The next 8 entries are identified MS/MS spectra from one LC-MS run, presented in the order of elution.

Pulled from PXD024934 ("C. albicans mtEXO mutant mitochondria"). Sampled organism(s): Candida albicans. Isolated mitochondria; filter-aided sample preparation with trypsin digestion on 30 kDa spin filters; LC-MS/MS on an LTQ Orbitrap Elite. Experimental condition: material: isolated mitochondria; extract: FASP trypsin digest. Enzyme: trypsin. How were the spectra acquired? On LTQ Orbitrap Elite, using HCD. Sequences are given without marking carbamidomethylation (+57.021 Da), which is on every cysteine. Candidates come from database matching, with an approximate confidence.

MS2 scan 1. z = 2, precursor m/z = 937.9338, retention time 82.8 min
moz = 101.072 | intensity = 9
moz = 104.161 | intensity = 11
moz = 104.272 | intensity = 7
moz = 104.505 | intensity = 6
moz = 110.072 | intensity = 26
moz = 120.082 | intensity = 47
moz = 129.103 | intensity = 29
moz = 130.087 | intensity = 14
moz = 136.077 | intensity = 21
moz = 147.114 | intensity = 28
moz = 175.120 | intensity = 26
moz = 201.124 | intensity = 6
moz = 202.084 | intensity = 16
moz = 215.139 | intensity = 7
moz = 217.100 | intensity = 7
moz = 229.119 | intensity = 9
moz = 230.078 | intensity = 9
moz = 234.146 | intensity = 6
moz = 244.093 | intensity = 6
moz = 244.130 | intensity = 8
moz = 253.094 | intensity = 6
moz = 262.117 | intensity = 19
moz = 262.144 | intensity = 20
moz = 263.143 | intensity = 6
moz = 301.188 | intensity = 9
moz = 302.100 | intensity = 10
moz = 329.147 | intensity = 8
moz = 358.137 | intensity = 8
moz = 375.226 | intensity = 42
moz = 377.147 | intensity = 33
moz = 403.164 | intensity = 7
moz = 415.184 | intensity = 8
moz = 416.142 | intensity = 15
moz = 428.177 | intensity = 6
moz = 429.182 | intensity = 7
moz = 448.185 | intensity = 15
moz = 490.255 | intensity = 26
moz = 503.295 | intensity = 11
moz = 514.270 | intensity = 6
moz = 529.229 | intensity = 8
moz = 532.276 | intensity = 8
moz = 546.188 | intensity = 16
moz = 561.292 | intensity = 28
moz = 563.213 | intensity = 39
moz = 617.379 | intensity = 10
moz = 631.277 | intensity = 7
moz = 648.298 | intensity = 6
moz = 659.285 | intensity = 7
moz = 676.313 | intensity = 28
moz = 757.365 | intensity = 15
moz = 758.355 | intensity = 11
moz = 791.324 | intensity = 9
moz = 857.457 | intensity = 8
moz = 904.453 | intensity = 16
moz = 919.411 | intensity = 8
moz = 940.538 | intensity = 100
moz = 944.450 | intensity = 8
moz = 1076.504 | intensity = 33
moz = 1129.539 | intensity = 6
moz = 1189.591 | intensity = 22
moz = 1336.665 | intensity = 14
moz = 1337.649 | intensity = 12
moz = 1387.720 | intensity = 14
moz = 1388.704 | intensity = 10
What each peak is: imm. Q (101.072) | imm. F (120.082) | imm. Y (136.077) | y1 (175.120) | b2 (202.084) | GDA internal (244.093) | b4-H2O (358.137) | y4 (503.295) | y8 (904.453) | y10 (1076.504) | y11 (1189.591) | y12 (1336.665)
Proposed peptide: NSSSYFLGDATNDSLQR
Confidence: 0.90
Could also be: none in contention

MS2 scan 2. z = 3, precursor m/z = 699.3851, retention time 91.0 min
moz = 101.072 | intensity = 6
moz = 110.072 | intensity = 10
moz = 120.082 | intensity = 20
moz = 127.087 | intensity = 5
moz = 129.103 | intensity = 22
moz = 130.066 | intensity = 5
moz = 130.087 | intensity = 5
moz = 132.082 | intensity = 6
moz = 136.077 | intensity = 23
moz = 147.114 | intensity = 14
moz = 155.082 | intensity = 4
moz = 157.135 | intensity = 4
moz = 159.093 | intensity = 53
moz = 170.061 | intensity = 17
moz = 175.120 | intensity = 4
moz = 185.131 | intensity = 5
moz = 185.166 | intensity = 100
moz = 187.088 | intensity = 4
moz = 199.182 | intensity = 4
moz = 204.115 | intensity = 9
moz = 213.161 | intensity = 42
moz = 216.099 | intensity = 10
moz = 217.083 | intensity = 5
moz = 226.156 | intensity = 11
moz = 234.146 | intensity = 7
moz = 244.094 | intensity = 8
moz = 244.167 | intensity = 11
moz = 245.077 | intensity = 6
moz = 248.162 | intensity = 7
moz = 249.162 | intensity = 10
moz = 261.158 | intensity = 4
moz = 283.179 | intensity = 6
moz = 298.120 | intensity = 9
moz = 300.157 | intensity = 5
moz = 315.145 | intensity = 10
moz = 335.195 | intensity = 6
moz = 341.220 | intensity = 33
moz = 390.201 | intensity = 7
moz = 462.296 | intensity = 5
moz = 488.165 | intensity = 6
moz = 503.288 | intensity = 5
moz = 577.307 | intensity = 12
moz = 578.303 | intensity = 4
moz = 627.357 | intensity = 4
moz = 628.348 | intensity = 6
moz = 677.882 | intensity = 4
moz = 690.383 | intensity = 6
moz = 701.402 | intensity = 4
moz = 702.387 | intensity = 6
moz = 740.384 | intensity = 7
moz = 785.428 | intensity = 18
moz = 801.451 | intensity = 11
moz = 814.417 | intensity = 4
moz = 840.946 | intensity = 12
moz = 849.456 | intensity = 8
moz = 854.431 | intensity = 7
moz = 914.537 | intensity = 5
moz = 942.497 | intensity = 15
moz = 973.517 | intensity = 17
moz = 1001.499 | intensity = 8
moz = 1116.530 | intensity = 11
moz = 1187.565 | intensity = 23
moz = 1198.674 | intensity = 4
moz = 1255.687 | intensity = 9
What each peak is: imm. Q (101.072) | GP-CO internal (127.087) | y1-H2O (129.103) | y1-NH3 (130.087) | y1 (147.114) | GP internal (155.082) | a2 (185.166) | b2 (213.161) | QS internal (216.099) | PK internal (226.156) | y2 (234.146) | GPK internal (283.179) | WQ internal (315.145) | y3 (335.195) | y12^2 (628.348) | y13^2 (677.882) | y7 (690.383) | y15^2 (785.428) | y16-NH3^2 (840.946) | y16^2 (849.456) | y17^2 (942.497) | y9 (973.517) | y11 (1198.674) | y12 (1255.687)
Proposed peptide: LVWQSQVGPKPWLGGQTSK
Confidence: 0.99
Could also be: none in contention
Likely also present: VLADFNYDTITK (2+), giving y2 (248.162) | y4 (462.296) | y6 (740.384) | y7 (854.431) | y8 (1001.499) | y9 (1116.530) | y10 (1187.565)

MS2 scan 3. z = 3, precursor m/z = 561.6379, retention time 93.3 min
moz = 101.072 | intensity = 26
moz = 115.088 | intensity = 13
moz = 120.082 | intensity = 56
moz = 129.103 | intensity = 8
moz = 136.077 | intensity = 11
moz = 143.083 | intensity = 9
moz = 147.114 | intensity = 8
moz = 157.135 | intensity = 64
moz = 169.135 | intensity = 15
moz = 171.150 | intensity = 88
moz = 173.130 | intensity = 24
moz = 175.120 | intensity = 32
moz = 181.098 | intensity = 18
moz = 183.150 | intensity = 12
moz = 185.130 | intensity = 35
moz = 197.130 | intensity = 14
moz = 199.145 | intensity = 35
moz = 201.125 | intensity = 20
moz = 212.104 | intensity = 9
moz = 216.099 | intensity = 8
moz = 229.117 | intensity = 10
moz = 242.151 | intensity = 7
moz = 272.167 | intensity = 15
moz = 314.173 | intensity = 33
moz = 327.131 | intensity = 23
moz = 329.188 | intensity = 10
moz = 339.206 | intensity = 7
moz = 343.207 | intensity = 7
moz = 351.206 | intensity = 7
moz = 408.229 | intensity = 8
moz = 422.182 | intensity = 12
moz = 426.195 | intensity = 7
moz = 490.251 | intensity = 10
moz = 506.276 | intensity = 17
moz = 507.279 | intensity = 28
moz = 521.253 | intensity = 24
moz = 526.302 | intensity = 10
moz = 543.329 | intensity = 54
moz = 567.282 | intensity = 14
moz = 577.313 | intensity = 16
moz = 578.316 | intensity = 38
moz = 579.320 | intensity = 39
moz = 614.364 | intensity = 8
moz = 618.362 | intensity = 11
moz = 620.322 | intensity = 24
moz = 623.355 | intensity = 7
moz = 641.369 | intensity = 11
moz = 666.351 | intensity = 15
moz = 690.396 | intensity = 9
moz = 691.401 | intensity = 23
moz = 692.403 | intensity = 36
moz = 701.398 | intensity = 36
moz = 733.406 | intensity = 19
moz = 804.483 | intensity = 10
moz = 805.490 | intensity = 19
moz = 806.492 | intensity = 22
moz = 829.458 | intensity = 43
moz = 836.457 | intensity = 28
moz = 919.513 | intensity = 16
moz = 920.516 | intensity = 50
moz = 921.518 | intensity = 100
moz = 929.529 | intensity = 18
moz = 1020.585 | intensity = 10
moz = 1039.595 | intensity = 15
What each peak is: imm. Q (101.072) | a2 (173.130) | y1 (175.120) | b2 (201.125) | b3 (329.188) | b4-H2O (408.229) | y3 (422.182) | y4 (521.253) | y5 (620.322) | y6 (733.406) | y8 (929.529)
Proposed peptide: SLQPNDVPVIVVSCR
Confidence: 0.90
Could also be: none in contention

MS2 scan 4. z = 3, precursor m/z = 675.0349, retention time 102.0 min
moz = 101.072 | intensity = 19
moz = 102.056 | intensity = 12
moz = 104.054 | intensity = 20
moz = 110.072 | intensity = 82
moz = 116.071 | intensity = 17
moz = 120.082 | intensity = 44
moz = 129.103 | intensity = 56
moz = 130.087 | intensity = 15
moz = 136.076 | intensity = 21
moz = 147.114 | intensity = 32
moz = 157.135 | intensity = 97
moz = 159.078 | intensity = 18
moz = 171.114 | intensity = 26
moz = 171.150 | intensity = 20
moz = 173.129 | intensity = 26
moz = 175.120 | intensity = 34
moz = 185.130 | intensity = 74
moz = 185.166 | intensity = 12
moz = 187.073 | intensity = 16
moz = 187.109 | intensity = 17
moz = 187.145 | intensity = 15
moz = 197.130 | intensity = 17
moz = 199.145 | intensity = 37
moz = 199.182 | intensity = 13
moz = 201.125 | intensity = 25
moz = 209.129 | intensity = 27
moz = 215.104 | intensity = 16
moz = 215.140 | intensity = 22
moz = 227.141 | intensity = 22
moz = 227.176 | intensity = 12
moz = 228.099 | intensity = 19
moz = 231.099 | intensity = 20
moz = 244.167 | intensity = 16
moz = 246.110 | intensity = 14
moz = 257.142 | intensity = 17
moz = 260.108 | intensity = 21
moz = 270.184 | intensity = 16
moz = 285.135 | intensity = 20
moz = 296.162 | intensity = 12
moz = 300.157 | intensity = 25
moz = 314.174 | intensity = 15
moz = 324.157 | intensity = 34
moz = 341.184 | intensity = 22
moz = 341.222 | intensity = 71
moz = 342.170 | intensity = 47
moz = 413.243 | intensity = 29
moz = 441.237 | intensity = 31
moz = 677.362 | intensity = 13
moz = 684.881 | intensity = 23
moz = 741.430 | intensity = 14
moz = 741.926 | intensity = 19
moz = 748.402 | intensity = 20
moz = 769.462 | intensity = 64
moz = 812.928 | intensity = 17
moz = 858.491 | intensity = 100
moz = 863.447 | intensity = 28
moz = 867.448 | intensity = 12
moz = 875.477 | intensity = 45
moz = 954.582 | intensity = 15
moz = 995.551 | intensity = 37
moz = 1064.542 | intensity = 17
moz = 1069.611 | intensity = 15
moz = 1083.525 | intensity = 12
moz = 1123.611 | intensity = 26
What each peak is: imm. Q (101.072) | imm. E (102.056) | imm. M (104.054) | imm. H (110.072) | a2 (157.135) | y1 (175.120) | b2 (185.130) | y13^2 (748.402) | y14^2 (812.928) | y8 (858.491) | y15^2 (863.447) | y9 (995.551) | y10 (1123.611)
Proposed peptide: ALLTEMQIQHPTAVMIAR
Confidence: 0.90
Could also be: none in contention

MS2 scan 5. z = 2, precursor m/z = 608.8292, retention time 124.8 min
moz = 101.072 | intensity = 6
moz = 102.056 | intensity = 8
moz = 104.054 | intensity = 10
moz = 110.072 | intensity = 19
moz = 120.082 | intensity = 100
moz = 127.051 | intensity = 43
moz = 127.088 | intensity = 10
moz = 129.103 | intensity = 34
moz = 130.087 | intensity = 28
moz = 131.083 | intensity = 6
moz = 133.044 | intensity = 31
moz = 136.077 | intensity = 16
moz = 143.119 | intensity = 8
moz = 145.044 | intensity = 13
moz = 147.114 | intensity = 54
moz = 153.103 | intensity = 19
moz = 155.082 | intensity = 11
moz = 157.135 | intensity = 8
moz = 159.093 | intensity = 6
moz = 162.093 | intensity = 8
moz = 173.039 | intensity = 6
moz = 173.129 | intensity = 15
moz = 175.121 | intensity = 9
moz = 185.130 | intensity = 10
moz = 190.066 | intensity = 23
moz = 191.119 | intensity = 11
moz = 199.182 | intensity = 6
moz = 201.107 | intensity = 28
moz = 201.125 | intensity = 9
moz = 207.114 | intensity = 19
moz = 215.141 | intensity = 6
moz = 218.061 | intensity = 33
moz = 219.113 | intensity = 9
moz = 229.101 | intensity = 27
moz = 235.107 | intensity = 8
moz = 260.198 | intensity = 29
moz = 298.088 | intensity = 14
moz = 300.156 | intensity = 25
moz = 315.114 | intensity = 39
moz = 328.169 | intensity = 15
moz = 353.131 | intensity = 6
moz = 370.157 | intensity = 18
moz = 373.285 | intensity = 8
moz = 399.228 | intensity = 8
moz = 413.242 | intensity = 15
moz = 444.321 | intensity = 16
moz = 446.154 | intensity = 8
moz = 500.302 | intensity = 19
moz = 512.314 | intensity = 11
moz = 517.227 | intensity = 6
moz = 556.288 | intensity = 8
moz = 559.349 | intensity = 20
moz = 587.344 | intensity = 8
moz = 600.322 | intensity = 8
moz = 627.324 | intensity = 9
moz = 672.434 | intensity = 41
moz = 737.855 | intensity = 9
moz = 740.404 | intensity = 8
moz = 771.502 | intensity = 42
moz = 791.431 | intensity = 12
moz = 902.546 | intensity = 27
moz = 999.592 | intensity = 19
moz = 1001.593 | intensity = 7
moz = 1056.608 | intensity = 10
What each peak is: imm. M (104.054) | GP-CO internal (127.088) | y1-H2O (129.103) | y1-NH3 (130.087) | a1 (133.044) | y1 (147.114) | GP internal (155.082) | AL-CO internal (157.135) | AL internal (185.130) | a2 (190.066) | PM-CO internal (201.107) | b2 (218.061) | PM internal (229.101) | y2 (260.198) | LDA internal (300.156) | b3 (315.114) | PMV internal (328.169) | y3 (373.285) | VLDA internal (399.228) | LDAL internal (413.242) | y4 (444.321) | b4 (446.154) | y9^2 (500.302) | PMVLD internal (556.288) | y5 (559.349) | precursor-NH3^2 (600.322) | PMVLDA internal (627.324) | y6 (672.434) | y7 (771.502) | y8 (902.546) | y9 (999.592)
Proposed peptide: CGPMVLDALLK
Confidence: 0.99
Could also be: none in contention

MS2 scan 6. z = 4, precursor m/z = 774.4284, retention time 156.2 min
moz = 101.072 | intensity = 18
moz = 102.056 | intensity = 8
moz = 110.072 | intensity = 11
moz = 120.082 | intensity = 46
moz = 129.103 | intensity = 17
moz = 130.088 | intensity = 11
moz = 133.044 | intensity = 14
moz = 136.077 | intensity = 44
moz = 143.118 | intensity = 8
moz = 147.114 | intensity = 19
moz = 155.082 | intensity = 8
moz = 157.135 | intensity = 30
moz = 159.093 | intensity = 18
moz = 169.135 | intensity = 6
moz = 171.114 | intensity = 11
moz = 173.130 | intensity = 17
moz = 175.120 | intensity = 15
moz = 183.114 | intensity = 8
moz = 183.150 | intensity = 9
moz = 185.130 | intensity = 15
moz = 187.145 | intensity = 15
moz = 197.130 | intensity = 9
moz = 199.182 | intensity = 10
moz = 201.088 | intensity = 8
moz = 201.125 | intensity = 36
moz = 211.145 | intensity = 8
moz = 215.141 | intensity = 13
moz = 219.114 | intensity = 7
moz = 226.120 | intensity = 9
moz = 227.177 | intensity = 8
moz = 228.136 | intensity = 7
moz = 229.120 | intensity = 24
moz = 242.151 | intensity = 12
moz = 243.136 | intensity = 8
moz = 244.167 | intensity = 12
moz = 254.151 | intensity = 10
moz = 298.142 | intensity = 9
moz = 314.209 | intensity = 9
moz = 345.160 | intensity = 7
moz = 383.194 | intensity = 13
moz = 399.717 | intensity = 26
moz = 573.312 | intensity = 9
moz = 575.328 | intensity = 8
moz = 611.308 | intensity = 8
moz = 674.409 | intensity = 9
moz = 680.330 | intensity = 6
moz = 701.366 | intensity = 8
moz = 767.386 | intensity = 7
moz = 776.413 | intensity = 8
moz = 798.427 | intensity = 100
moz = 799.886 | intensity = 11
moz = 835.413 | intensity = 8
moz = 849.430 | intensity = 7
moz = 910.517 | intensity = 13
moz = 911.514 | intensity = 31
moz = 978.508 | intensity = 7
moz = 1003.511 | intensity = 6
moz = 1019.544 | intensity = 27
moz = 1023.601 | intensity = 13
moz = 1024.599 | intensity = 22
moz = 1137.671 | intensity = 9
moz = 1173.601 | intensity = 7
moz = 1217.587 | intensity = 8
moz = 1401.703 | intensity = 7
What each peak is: imm. Q (101.072) | imm. E (102.056) | imm. H (110.072) | imm. C(cam) (133.044) | a2 (157.135) | y1 (175.120) | b2 (185.130) | VPG internal (254.151) | b3 (345.160) | PGVE internal (383.194) | y7^2 (399.717) | y5 (573.312) | PGVELD internal (611.308) | y6 (701.366) | y7 (798.427) | y8 (911.514) | b9 (1019.544) | y9 (1024.599) | y10 (1137.671) | b11 (1173.601) | b13 (1401.703)
Proposed peptide: AICILDHPVPGVELDSLQLIIPQNQVGR
Confidence: 0.90
Could also be: none in contention

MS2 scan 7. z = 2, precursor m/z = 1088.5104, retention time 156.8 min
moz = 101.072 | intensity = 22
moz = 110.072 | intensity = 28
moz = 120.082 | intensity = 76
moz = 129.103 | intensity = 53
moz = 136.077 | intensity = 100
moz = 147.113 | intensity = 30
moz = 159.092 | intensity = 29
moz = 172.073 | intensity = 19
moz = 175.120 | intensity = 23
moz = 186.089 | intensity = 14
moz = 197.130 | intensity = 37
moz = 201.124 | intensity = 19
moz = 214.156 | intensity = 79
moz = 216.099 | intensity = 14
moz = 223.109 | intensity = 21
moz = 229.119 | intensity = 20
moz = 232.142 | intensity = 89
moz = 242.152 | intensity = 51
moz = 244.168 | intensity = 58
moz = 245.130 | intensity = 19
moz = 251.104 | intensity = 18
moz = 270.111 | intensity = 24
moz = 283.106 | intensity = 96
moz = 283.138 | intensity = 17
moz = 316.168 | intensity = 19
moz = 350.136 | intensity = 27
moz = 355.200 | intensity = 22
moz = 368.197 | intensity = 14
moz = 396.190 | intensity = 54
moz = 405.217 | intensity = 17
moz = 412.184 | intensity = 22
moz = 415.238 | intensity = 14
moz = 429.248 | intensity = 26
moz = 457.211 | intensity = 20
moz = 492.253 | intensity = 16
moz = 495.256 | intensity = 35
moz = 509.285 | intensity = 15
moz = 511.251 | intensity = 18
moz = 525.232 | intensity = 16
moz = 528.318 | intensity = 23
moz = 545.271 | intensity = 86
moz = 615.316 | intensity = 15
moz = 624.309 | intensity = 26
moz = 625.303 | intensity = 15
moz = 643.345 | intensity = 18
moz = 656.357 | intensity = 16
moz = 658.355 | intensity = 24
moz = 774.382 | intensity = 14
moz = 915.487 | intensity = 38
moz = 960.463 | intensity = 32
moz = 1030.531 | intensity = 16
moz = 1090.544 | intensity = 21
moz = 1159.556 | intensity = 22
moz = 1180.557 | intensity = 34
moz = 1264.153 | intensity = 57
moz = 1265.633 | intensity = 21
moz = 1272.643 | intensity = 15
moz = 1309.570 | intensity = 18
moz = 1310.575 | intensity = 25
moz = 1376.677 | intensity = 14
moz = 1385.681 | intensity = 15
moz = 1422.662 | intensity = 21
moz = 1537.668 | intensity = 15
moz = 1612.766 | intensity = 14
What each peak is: a1 (101.072) | imm. F (120.082) | y1-H2O (129.103) | imm. Y (136.077) | y1 (147.113) | imm. W (159.092) | a2 (214.156) | b2 (242.152) | y2 (244.168) | SFD internal (350.136) | y3-NH3 (355.200) | b3 (405.217) | y4 (429.248) | b4 (492.253) | y5 (528.318) | y6 (643.345) | y7 (774.382) | y8 (960.463) | y10 (1180.557) | y12 (1422.662)
Proposed peptide: QLYSFDLEGYWMDVGQPK
Confidence: 0.99
Could also be: none in contention

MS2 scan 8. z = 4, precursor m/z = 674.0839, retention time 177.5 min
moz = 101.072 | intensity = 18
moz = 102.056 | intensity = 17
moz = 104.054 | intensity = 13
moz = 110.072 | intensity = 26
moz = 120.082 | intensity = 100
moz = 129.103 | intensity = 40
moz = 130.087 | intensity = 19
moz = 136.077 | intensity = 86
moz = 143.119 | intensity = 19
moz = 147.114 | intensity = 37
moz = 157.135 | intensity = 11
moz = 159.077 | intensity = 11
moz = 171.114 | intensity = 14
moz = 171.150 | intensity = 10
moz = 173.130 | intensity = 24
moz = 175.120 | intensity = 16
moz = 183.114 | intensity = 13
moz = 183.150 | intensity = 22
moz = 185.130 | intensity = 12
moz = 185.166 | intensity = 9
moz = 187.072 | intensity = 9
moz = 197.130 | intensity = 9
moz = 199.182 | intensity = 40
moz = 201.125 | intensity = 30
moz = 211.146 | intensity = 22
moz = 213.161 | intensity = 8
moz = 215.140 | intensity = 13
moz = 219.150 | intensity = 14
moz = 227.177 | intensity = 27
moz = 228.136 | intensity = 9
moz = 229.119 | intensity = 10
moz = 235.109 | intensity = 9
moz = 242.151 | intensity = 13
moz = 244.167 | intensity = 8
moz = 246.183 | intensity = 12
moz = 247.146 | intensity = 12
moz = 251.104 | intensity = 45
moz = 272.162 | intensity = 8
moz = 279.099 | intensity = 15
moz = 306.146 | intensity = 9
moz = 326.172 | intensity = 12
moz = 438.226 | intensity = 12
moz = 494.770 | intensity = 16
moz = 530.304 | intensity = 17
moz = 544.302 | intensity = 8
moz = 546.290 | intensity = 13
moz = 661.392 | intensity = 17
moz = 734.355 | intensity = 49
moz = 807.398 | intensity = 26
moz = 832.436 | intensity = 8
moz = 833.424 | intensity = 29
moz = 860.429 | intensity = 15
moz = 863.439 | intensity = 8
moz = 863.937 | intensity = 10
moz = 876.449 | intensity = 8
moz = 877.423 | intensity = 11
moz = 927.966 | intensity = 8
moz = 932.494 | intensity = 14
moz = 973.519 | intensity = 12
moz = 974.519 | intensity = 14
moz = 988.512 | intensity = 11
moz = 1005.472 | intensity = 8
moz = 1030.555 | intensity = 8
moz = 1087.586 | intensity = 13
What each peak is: imm. M (104.054) | imm. H (110.072) | imm. F (120.082) | y1-H2O (129.103) | y1-NH3 (130.087) | imm. Y (136.077) | y1 (147.114) | y3^2 (173.130) | LAG internal (242.151) | y2 (246.183) | a2 (251.104) | b2 (279.099) | ASF internal (306.146) | PID internal (326.172) | y16^2 (807.398) | y17^2 (863.937) | y19^2 (927.966) | y10 (1030.555)
Proposed peptide: DYASFALAGAIGCGATHGAMTPIDVVK
Confidence: 0.90
Could also be: none in contention